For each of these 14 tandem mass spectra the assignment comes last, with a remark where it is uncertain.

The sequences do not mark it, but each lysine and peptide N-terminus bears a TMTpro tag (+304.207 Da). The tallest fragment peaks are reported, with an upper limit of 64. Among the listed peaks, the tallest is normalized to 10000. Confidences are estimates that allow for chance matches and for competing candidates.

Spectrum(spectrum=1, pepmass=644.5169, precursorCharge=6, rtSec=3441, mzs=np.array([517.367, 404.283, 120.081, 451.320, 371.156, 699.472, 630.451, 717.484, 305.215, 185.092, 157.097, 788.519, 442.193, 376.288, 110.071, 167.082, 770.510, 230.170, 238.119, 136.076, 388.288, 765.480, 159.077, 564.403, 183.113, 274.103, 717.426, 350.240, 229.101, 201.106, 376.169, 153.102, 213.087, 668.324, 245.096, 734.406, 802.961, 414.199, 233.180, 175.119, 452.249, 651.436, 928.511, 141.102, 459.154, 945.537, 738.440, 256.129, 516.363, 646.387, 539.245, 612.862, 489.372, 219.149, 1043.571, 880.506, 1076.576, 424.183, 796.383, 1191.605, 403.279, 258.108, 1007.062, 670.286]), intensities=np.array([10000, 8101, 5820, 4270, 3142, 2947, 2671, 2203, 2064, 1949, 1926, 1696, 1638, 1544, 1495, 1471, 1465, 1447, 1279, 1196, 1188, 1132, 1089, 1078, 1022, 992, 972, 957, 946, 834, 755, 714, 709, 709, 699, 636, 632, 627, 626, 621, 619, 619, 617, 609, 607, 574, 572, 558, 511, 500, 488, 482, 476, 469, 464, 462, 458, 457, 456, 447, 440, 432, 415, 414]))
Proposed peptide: VIISAPSADAPMFVM[Oxidation]GVNHEKYDNSLK
ID confidence: weak
Runners-up: VIISAPSADAPM[Oxidation]FVMGVNHEKYDNSLK [weak]
Positional isomers that this scan does not fully resolve.
Ions assigned for the leading candidate: 110.071 imm H, 120.081 imm F, 136.076 imm Y, 157.097 internal GV, 159.077 internal SA, 167.082 internal PS-H2O, 185.092 internal PS, 201.106 internal PM-CO, 229.101 internal PM, 238.119 internal SAP-H2O, 256.129 internal SAP, 258.108 internal ADA, 274.103 internal SAD, 305.215 cleaved tag, 371.156 internal PSAD, 376.169 internal PMF, 376.288 a1, 404.283 b1, 442.193 internal PSADA, 451.320 y1, 489.372 a2, 517.367 b2, 539.245 internal PSADAP, 564.403 y2, 630.451 b3, 651.436 y3, 699.472 b4-H2O, 717.484 b4, 738.440 y7²⁺, 765.480 y4, 770.510 b5-H2O, 788.519 b5, 802.961 y8²⁺, 880.506 y5, 928.511 y10²⁺, 1043.571 y6

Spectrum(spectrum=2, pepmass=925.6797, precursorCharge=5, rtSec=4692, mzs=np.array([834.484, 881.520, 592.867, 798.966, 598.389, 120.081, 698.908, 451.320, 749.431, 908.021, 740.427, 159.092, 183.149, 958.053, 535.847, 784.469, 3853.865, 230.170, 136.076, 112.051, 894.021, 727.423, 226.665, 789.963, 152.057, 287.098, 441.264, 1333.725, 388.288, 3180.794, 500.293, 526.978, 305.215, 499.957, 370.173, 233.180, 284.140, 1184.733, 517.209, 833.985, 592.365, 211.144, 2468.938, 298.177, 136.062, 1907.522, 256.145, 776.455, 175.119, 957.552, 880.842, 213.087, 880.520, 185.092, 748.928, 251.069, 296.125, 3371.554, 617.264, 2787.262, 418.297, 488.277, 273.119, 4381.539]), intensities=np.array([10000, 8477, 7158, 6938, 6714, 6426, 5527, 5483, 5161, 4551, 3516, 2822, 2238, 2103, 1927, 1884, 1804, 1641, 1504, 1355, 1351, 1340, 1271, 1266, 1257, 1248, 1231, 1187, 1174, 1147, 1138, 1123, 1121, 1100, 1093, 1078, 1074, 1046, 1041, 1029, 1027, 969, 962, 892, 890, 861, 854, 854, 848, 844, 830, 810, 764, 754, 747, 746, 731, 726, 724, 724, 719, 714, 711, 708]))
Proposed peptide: KIGYNPDTVAFVPISGWNGDNM[Oxidation]LEPSANMPWFK
ID confidence: weak
Runners-up: KIGYNPDTVAFVPISGWNGDNMLEPSANM[Oxidation]PWFK [weak]
Positional isomers that this scan does not fully resolve.
Ions assigned for the leading candidate: 120.081 imm F, 136.076 imm Y, 159.092 imm W, 183.149 internal PI-CO, 185.092 internal PS, 211.144 internal PI, 213.087 internal PD, 256.145 internal PW-CO, 273.119 internal SAN, 284.140 internal PW, 287.098 internal NGD, 298.177 internal PIS, 305.215 cleaved tag, 370.173 internal PSAN, 441.264 y4²⁺, 451.320 y1, 535.847 b4²⁺, 592.867 b5²⁺, 598.389 y2, 698.908 b7²⁺, 740.427 b8-H2O²⁺, 749.431 b8²⁺, 784.469 y3, 789.963 b9-H2O²⁺, 798.966 b9²⁺, 834.484 b10²⁺, 881.520 y4, 908.021 b11²⁺, 957.552 b12²⁺, 1184.733 b5

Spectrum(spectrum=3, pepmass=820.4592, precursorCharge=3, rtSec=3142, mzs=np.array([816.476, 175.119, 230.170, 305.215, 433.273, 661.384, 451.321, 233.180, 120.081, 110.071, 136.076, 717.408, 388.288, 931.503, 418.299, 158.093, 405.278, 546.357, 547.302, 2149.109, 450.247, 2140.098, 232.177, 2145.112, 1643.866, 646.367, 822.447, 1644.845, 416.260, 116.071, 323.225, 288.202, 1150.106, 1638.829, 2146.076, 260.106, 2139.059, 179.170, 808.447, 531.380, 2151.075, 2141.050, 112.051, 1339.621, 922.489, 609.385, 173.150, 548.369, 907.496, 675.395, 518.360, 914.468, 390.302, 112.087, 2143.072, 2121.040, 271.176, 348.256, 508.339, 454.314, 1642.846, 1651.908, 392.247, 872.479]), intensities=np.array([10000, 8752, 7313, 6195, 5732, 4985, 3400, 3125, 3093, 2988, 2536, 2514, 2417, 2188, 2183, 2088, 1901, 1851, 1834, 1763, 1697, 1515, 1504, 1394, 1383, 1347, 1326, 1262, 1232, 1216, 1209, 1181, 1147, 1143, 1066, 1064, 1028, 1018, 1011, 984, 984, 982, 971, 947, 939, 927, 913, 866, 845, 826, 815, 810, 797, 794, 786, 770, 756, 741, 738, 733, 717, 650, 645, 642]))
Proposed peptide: QLDFNSSKDVAVMQLR
ID confidence: very strong
Ions assigned: 112.087 imm R-NH3, 120.081 imm F, 158.093 y1-NH3, 175.119 y1, 260.106 internal MQ, 271.176 y2-NH3, 288.202 y2, 305.215 cleaved tag, 405.278 a1, 416.260 y3, 433.273 b1, 518.360 a2, 546.357 b2, 547.302 y4, 646.367 y5, 661.384 b3, 717.408 y6, 808.447 b4, 816.476 y7, 822.447 b9²⁺, 907.496 b11²⁺, 914.468 y8-NH3, 922.489 b5, 931.503 y8, 1651.908 y12

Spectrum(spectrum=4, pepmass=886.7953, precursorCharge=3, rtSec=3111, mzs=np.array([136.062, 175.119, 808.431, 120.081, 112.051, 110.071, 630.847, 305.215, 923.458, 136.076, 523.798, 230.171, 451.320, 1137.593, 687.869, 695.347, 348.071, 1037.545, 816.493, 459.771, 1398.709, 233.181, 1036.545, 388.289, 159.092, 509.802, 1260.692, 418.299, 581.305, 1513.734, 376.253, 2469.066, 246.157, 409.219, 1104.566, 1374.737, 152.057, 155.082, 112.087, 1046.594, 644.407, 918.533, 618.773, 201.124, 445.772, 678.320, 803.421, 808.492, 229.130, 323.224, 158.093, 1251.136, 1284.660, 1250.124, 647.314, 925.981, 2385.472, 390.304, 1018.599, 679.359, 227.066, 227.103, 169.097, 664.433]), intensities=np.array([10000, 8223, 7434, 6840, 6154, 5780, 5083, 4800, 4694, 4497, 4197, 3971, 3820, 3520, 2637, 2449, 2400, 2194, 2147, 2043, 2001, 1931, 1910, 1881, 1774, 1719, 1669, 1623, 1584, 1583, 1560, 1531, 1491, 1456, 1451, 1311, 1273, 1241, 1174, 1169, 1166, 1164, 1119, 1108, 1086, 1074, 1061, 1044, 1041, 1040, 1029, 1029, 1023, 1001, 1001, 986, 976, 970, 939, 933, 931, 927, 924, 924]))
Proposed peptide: RLSQEQVDNFTLDINTAYAR
ID confidence: very strong
Ions assigned: 112.087 imm R-NH3, 120.081 imm F, 136.076 imm Y, 158.093 y1-NH3, 175.119 y1, 201.124 internal LS, 229.130 y2-NH3, 246.157 y2, 305.215 cleaved tag, 409.219 y3, 459.771 b5²⁺, 523.798 b6²⁺, 581.305 y5, 630.847 b8²⁺, 644.407 b3-NH3, 678.320 y6-NH3, 679.359 b9-NH3²⁺, 687.869 b9²⁺, 695.347 y6, 803.421 b11-NH3²⁺, 808.431 y7, 918.533 b5, 923.458 y8, 925.981 b13²⁺, 1018.599 a6, 1036.545 y9, 1037.545 y9 iso1, 1046.594 b6, 1137.593 y10, 1260.692 b8, 1284.660 y11, 1374.737 b9, 1398.709 y12, 1513.734 y13

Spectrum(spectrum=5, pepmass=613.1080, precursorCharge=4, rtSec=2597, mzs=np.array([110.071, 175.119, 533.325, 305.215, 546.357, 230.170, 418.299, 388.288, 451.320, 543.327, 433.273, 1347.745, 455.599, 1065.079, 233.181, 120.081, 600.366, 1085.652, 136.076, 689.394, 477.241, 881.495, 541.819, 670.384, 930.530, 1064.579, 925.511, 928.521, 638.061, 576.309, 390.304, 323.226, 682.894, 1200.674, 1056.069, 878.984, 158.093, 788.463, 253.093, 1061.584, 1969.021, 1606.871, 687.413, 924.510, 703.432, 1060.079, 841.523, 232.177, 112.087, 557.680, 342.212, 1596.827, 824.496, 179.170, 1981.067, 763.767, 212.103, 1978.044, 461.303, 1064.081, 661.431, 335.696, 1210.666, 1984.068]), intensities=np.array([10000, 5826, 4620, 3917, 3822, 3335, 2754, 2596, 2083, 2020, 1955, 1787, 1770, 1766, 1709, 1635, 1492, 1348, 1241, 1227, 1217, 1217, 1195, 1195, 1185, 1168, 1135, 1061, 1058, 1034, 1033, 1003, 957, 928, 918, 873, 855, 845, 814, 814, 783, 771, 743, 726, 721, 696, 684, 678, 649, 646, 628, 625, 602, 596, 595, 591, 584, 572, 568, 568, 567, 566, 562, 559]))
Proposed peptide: LDHKFDLMYAKR
ID confidence: very strong
Ions assigned: 110.071 imm H, 112.087 imm R-NH3, 120.081 imm F, 136.076 imm Y, 158.093 y1-NH3, 175.119 y1, 253.093 internal DH, 305.215 cleaved tag, 335.696 b3²⁺, 390.304 a1, 418.299 b1, 455.599 b6³⁺, 533.325 b2, 543.327 y6²⁺, 661.431 y3-NH3, 670.384 b3, 682.894 b6²⁺, 824.496 y4-NH3, 841.523 y4, 1085.652 y6, 1200.674 y7, 1347.745 y8

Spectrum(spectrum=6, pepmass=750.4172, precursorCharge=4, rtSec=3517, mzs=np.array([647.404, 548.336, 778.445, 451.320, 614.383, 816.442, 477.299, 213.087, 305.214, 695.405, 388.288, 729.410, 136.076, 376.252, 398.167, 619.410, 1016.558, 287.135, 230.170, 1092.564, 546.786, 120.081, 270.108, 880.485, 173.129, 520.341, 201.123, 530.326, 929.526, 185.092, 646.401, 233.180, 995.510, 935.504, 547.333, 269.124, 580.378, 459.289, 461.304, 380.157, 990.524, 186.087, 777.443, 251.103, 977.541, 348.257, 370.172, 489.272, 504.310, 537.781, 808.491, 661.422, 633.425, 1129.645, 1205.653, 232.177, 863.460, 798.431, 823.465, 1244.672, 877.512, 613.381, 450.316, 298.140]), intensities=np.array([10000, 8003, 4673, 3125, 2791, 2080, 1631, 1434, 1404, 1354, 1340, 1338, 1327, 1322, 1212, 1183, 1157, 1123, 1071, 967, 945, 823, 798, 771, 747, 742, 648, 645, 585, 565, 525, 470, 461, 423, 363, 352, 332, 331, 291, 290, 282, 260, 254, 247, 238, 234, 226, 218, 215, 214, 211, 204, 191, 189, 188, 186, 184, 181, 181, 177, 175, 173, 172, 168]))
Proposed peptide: ATAVMPDGQFKDISLSDYK
ID confidence: very strong
Ions assigned: 120.081 imm F, 136.076 imm Y, 173.129 internal IS-CO, 185.092 internal PD-CO, 186.087 internal GQ, 201.123 internal IS, 213.087 internal PD, 270.108 internal PDG, 305.214 cleaved tag, 348.257 a1, 376.252 b1, 398.167 internal PDGQ, 451.320 y1, 459.289 b2-H2O, 477.299 b2, 520.341 a3, 530.326 b3-H2O, 548.336 b3, 580.378 internal FK, 614.383 y2, 619.410 a4, 647.404 b4, 661.422 internal KDI, 695.405 internal FKD, 729.410 y3, 778.445 b5, 798.431 y4-H2O, 808.491 internal FKDI, 816.442 y4, 823.465 internal QFKD, 929.526 y5, 935.504 b12²⁺, 977.541 internal PDGQFK, 990.524 b7, 1016.558 y6, 1129.645 y7, 1244.672 y8

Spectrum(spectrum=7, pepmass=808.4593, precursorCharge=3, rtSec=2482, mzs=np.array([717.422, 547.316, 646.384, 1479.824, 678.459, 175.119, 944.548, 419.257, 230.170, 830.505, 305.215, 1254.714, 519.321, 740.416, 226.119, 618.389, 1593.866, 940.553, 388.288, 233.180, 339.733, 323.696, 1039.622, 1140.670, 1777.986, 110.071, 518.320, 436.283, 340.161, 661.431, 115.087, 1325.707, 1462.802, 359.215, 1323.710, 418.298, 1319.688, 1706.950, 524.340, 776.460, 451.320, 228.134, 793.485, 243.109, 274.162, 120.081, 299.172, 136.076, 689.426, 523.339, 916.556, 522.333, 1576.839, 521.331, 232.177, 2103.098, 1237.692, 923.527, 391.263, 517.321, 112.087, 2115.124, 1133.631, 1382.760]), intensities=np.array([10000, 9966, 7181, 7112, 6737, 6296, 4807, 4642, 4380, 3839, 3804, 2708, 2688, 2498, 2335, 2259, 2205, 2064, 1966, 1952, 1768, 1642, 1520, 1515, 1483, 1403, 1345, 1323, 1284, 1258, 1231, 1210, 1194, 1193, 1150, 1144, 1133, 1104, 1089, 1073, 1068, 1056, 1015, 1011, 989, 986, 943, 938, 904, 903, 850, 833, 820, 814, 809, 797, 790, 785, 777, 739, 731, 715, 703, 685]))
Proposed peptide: NQVALNPQNTVFDAKR
ID confidence: very strong
Ions assigned: 112.087 imm R-NH3, 120.081 imm F, 175.119 y1, 226.119 internal PQ, 228.134 internal QV, 243.109 internal QN, 299.172 internal QVA, 305.215 cleaved tag, 339.733 y3²⁺, 340.161 internal NPQ, 391.263 a1, 419.257 b1, 519.321 a2, 547.316 b2, 618.389 a3, 646.384 b3, 661.431 y3-NH3, 678.459 y3, 689.426 a4, 717.422 b4, 740.416 y10²⁺, 776.460 y4-NH3, 793.485 y4, 830.505 b5, 916.556 a6, 923.527 y5-NH3, 940.553 y5, 944.548 b6, 1039.622 y6, 1140.670 y7, 1237.692 y8-NH3, 1254.714 y8, 1382.760 y9, 1462.802 y10-NH3, 1479.824 y10, 1576.839 y11-NH3, 1593.866 y11, 1706.950 y12, 1777.986 y13

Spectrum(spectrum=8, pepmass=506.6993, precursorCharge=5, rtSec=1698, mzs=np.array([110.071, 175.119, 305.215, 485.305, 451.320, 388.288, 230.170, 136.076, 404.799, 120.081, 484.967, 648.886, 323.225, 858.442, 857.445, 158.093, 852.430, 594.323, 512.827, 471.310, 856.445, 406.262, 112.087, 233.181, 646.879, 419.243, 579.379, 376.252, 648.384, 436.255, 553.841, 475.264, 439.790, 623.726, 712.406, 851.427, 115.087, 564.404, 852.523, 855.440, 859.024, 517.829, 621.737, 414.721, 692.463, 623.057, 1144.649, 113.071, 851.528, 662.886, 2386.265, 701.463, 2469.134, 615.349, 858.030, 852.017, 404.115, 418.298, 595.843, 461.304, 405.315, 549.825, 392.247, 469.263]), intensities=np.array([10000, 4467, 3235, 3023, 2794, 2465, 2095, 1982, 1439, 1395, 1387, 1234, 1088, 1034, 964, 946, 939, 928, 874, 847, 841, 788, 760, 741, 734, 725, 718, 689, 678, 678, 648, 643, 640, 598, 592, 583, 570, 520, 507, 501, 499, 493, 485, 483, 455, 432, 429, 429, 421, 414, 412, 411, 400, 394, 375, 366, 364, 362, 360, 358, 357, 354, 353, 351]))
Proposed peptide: TMKHTTDLDASKIR
ID confidence: strong
Ions assigned: 110.071 imm H, 112.087 imm R-NH3, 158.093 y1-NH3, 175.119 y1, 305.215 cleaved tag, 406.262 b1, 439.790 y5²⁺, 475.264 b7³⁺, 485.305 b3²⁺, 553.841 b4²⁺, 595.843 b5-NH3²⁺, 712.406 b7²⁺

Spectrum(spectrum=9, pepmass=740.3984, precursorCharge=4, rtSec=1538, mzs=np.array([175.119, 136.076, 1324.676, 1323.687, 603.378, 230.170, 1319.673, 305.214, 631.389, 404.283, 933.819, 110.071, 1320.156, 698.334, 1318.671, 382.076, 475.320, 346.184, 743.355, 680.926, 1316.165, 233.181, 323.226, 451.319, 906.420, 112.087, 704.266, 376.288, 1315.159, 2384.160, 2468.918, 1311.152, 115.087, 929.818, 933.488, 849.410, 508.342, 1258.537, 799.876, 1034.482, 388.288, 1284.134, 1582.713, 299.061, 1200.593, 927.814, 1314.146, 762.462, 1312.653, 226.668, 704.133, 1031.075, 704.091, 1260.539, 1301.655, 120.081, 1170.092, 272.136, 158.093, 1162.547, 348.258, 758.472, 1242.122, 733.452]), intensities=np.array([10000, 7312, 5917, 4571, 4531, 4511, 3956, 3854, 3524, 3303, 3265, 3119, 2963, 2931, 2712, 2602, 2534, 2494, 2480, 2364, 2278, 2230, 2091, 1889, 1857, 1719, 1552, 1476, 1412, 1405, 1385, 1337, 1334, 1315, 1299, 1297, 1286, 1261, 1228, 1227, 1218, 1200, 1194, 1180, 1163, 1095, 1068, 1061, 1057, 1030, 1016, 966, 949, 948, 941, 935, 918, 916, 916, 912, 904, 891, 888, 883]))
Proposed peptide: VAQPKEVYQQQQYGSGGRGNR
ID confidence: strong
Ions assigned: 112.087 imm R-NH3, 136.076 imm Y, 158.093 y1-NH3, 175.119 y1, 272.136 y2-NH3, 305.214 cleaved tag, 346.184 y3, 376.288 a1, 404.283 b1, 475.320 b2, 603.378 b3, 631.389 b6²⁺, 680.926 b7²⁺, 743.355 y8-NH3, 758.472 internal PKEV, 762.462 b8²⁺, 799.876 y14²⁺, 849.410 y15²⁺, 906.420 y9-NH3, 1034.482 y10-NH3, 1170.092 y18-NH3²⁺

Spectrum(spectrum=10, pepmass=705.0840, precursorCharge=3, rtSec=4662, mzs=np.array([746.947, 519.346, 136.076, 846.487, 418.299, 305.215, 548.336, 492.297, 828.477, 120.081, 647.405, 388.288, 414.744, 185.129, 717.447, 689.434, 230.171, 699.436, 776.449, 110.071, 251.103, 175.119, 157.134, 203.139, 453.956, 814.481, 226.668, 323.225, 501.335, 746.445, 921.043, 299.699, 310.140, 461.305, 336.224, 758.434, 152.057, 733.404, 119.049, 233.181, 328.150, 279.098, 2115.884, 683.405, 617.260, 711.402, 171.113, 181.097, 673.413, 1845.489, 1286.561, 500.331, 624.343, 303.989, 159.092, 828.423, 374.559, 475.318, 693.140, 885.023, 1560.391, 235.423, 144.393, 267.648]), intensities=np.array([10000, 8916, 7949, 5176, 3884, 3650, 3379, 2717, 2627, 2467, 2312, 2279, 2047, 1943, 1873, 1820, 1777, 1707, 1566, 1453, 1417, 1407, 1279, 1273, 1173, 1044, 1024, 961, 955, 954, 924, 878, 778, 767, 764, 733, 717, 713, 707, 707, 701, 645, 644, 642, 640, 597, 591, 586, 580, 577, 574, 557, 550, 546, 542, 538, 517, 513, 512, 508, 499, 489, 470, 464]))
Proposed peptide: LTPTEVKDYLAAIA
ID confidence: very strong
Ions assigned: 136.076 imm Y, 185.129 y2-H2O, 203.139 y2, 251.103 internal DY-CO, 279.098 internal DY, 305.215 cleaved tag, 310.140 internal PTE-H2O, 328.150 internal PTE, 418.299 b1, 501.335 b2-H2O, 519.346 b2, 548.336 internal KD, 647.405 internal VKD, 689.434 b7²⁺, 699.436 b4-H2O, 711.402 internal KDY, 717.447 b4, 746.947 b8²⁺, 776.449 internal EVKD, 828.477 b9²⁺, 846.487 b5, 885.023 b10²⁺

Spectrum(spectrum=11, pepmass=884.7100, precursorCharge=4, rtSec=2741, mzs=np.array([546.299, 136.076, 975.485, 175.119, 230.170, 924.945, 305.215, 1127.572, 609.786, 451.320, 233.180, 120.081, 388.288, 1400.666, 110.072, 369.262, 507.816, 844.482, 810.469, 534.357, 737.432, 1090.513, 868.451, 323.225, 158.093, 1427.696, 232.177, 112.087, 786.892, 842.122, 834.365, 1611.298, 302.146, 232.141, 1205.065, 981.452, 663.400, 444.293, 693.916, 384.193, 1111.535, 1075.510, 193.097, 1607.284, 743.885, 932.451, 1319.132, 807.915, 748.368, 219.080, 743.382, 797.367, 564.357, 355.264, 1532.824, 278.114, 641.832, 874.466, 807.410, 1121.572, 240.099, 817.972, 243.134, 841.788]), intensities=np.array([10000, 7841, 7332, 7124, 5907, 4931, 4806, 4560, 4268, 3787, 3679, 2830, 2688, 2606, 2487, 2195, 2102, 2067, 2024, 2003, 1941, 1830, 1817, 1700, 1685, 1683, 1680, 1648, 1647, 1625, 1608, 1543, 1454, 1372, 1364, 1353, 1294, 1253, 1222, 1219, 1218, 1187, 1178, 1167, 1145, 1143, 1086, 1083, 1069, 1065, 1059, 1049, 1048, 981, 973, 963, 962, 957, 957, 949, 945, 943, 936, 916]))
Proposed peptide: KYGGISTASVDFEQPTRDGLGSDNIGSR
ID confidence: strong
Ions assigned: 112.087 imm R-NH3, 120.081 imm F, 136.076 imm Y, 158.093 y1-NH3, 175.119 y1, 278.114 internal YGG, 302.146 y3-NH3, 305.215 cleaved tag, 369.262 b1²⁺, 507.816 b4²⁺, 546.299 y5, 564.357 b5²⁺, 693.916 b8²⁺, 737.432 b9²⁺, 786.892 y15²⁺, 844.482 b11²⁺, 924.945 y17²⁺, 975.485 y10, 1075.510 y20²⁺, 1090.513 y11, 1205.065 y23²⁺, 1427.696 y14-NH3

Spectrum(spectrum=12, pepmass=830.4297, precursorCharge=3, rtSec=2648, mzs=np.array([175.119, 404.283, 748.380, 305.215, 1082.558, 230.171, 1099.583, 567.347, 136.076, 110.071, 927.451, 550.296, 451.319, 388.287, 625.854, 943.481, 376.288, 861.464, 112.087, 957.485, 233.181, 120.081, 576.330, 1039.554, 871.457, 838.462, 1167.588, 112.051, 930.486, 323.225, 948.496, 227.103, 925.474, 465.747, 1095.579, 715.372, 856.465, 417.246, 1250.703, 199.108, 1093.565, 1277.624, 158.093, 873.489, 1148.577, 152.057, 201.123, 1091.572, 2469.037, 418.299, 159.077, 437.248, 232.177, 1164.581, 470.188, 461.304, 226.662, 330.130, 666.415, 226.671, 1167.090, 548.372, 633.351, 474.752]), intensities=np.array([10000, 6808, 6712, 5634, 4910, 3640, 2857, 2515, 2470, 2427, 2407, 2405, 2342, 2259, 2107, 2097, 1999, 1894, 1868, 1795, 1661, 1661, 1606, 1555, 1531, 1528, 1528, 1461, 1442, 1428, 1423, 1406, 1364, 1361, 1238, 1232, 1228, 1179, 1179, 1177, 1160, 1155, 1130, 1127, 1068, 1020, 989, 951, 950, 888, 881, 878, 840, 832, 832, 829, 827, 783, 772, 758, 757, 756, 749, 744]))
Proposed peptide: VGDGDLSAEEIPENEVSLRR
ID confidence: very strong
Ions assigned: 112.087 imm R-NH3, 158.093 y1-NH3, 159.077 internal SA, 175.119 y1, 199.108 internal PE-CO, 201.123 internal LS, 227.103 internal PE, 305.215 cleaved tag, 330.130 internal AEE, 376.288 a1, 404.283 b1, 437.248 y7²⁺, 461.304 b2, 470.188 internal PENE, 550.296 y9²⁺, 576.330 b3, 633.351 b4, 748.380 b5, 856.465 y7-NH3, 861.464 b6, 871.457 y15²⁺, 873.489 y7, 930.486 b7-H2O, 948.496 b7, 957.485 y17²⁺, 1082.558 y9-NH3, 1099.583 y9, 1148.577 b9, 1277.624 b10

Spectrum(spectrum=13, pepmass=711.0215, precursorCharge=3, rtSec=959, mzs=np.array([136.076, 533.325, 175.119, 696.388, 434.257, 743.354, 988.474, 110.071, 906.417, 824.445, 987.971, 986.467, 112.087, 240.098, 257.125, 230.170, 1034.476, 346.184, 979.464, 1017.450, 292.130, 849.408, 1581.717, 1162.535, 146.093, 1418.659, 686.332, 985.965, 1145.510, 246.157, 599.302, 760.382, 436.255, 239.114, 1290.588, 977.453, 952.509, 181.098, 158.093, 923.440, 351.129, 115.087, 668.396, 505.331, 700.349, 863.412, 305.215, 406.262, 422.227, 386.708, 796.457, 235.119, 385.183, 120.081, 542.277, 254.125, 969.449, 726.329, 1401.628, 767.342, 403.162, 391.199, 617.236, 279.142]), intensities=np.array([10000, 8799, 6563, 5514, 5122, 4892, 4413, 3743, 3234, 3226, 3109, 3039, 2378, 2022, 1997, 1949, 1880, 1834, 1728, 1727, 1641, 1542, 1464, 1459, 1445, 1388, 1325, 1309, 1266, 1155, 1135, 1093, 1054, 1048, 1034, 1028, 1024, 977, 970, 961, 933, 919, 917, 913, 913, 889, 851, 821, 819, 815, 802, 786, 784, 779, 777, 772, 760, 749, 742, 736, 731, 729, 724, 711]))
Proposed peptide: EVYQQQQYGSGGRGNR
ID confidence: very strong
Ions assigned: 112.087 imm R-NH3, 136.076 imm Y, 158.093 y1-NH3, 175.119 y1, 257.125 internal QQ, 292.130 internal YQ, 305.215 cleaved tag, 346.184 y3, 385.183 internal QQQ, 391.199 internal VYQ, 406.262 a1, 434.257 b1, 505.331 a2, 533.325 b2, 542.277 y5-NH3, 599.302 y6-NH3, 668.396 a3, 686.332 y7-NH3, 696.388 b3, 743.354 y8-NH3, 760.382 y8, 796.457 a4, 824.445 b4, 849.408 y15²⁺, 906.417 y9-NH3, 923.440 y9, 952.509 b5, 1034.476 y10-NH3, 1162.535 y11-NH3, 1290.588 y12-NH3, 1418.659 y13-NH3, 1581.717 y14-NH3

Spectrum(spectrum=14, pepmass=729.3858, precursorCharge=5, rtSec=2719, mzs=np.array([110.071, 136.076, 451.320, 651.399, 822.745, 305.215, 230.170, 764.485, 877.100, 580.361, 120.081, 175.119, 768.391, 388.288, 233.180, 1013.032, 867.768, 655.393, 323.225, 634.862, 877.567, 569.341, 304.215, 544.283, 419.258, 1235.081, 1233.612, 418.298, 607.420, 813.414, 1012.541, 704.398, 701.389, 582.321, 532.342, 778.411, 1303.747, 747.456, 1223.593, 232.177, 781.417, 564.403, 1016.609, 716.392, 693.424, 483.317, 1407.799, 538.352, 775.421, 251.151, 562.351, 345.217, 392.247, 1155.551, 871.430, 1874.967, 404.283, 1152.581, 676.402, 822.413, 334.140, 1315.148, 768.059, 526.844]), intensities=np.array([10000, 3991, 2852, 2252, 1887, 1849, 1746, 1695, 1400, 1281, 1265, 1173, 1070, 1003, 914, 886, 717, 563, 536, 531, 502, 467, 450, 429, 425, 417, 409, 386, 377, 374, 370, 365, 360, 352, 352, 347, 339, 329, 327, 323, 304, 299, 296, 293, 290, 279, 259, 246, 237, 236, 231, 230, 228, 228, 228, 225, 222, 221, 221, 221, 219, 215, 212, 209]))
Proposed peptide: KVEGDMYESANNRAEYYHLLAEK
ID confidence: very strong
Ions assigned: 110.071 imm H, 136.076 imm Y, 251.151 internal HL, 305.215 cleaved tag, 451.320 y1, 483.317 b3²⁺, 562.351 y2-H2O, 569.341 b5²⁺, 580.361 y2, 634.862 b6²⁺, 651.399 y3, 716.392 b7²⁺, 747.456 y4-NH3, 764.485 y4, 768.391 b15³⁺, 822.745 b16³⁺, 877.100 b17³⁺, 877.567 y5, 1233.612 b16²⁺, 1315.148 b17²⁺

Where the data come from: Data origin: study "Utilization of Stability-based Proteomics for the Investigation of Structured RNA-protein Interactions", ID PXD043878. This one is from Homo sapiens. Conditions of this sample: strain: LNCaP; material: nuclear lysate. Digest: trypsin. How were the spectra acquired? On Orbitrap Exploris 480, using HCD.